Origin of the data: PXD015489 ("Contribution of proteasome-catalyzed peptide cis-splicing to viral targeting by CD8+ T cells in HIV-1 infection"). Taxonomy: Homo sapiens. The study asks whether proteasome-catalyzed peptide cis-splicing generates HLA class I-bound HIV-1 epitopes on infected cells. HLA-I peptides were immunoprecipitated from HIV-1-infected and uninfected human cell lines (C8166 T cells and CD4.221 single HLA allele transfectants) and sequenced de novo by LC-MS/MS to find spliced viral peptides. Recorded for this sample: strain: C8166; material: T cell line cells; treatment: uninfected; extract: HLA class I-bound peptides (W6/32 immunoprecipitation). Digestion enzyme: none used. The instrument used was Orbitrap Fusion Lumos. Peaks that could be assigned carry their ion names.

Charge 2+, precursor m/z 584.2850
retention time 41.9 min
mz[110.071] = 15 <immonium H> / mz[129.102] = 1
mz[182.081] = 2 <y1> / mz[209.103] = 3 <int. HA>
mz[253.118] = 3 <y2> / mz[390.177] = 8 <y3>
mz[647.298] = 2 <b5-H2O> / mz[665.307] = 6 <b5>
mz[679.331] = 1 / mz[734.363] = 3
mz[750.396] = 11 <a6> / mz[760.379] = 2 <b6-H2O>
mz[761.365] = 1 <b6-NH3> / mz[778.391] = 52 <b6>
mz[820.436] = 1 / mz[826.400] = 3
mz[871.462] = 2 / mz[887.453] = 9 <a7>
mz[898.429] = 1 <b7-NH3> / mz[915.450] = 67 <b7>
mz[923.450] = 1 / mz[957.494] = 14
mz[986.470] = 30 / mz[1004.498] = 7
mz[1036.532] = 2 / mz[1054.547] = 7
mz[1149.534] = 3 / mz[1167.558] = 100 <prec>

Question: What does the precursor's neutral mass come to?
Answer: It comes to 1166.555 Da, via (m/z − 1.00728) × 2.

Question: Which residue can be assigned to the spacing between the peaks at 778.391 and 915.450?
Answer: Taking the difference yields 137.059, in agreement with histidine (H), residue mass 137.059.

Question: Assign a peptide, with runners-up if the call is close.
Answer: REMFTIHAY
Estimated probability: 99%
Competing matches: n/a